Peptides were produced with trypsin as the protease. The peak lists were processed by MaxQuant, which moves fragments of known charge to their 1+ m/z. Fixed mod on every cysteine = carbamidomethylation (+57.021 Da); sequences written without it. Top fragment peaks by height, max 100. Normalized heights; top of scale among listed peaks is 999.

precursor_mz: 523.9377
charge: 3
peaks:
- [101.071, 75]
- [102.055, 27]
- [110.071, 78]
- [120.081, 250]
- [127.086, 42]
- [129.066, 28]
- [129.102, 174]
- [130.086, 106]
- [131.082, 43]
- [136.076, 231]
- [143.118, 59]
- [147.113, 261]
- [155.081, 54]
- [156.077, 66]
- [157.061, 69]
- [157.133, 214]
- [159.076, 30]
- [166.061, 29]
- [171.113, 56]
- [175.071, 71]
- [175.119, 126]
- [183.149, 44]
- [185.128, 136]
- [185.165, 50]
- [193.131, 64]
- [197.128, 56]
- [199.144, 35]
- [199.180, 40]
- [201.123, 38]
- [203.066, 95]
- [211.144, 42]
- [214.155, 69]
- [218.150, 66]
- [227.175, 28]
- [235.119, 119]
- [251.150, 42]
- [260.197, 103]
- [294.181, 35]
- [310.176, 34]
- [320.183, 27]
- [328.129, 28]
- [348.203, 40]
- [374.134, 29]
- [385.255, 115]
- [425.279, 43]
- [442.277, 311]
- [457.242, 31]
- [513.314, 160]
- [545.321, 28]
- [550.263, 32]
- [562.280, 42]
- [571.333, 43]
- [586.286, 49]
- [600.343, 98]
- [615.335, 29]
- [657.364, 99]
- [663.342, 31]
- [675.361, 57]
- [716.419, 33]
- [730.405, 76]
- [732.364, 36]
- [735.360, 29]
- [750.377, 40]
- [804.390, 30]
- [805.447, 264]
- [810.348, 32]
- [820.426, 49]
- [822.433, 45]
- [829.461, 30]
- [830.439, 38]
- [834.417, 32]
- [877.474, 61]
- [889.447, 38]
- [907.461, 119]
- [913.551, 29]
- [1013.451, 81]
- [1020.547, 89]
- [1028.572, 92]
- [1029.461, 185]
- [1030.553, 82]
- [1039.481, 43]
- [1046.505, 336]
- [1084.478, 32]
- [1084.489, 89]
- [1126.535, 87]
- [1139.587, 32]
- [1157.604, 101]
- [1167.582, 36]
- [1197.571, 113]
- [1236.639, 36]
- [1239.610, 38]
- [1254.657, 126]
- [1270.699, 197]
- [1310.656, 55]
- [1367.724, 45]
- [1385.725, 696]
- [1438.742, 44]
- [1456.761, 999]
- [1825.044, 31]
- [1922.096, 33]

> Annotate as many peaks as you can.
m/z 175.119: y1
m/z 385.255: y3
m/z 193.131: y3^2
m/z 442.277: y4
m/z 513.314: y5
m/z 600.343: y6
m/z 657.364: y7
m/z 820.426: y8
m/z 907.461: y9
m/z 1020.547: y10
m/z 1157.604: y11
m/z 1254.657: y12
m/z 203.066: b2
m/z 550.263: b5
m/z 663.342: b6
m/z 750.377: b7
m/z 320.183: y7-18^2
m/z 889.447: y9-18
m/z 1139.587: y11-18
m/z 1236.639: y12-18
m/z 732.364: b7-18
m/z 1039.481: b10-18
m/z 175.071: a2
m/z 348.203: internal-LPH
m/z 110.071: immonium H
m/z 136.076: immonium Y

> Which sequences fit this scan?
  SDLPHLSYGSAGPIR (near certain, 99%)